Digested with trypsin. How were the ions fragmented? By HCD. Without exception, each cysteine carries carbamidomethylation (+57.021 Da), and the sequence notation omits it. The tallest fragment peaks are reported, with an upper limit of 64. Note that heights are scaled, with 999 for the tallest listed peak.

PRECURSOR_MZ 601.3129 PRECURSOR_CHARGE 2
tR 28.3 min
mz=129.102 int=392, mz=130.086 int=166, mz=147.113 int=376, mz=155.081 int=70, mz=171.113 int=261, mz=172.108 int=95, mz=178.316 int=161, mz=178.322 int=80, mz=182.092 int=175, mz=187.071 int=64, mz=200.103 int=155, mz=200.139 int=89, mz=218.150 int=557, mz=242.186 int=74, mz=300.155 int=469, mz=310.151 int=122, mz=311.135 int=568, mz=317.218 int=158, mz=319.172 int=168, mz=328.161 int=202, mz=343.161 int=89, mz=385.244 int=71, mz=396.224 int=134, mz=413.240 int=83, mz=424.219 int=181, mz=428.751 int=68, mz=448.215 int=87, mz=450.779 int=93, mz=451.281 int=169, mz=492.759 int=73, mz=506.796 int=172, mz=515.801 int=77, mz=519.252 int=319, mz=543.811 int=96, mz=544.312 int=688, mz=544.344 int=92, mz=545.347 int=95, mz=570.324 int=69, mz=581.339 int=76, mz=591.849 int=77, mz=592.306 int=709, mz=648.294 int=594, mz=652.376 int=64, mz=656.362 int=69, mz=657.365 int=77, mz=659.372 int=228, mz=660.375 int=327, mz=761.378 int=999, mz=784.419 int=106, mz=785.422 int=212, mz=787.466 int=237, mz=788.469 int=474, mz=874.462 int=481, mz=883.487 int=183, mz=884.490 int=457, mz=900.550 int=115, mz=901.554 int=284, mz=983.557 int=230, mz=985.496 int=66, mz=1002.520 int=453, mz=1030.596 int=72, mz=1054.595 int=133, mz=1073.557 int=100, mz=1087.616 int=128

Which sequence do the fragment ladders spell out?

For the precursor at m/z 601.3129 in charge state 2+, the neutral mass is 1200.611 Da.

y ladder, read from the C-terminal end, beginning with water plus a proton (19.018):
y? 319.172: +300.154 = residues left unassigned
y? 448.215: +129.043 = E
y? 519.252: +71.037 = A
y? 648.294: +129.042 = E
y? 761.378: +113.084 = L/I
y? 874.462: +113.084 = L/I
y? 1002.520: +128.058 = Q
y? 1073.557: +71.037 = A
Beyond the last y ion, up to the whole peptide (MH+): 128.06 = Q

We read the b series from the N-terminus, starting from a proton (1.007):
b2 200.103: +199.096 = a gap (could be A + Q, in either order)
b3 328.161: +128.058 = Q

So far the sequence reads QAQLLEAE[300.154], with masses in place of the unread parts. Each L may be isoleucine.

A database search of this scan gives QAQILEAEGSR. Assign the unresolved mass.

GSR weighs 300.155, for the gap of 300.154.
The peptide's calculated mass is 1200.610 Da.

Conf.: very strong, 99%
Annotation:
a2	172.11
b2-H2O	182.09
b2	200.10
b3-H2O	310.15
b3-NH3	311.14
y3	319.17
b3	328.16
b4-NH3	424.22
y4	448.22
y9-H2O++	492.76
y5	519.25
parent-H2O++	592.31
y6	648.29
y7	761.38
y8	874.46
y9-NH3	985.50
y9	1002.52
y10	1073.56
Further peaks fit a co-eluting peptide: LGELKDQVVAK (2+), giving y1 147.11, b2 171.11, y2 218.15, b3 300.16, y3 317.22, b4 413.24, y5 544.34, b6 656.36, y6 659.37, b7 784.42, y7 787.47, b8 883.49, y8 900.55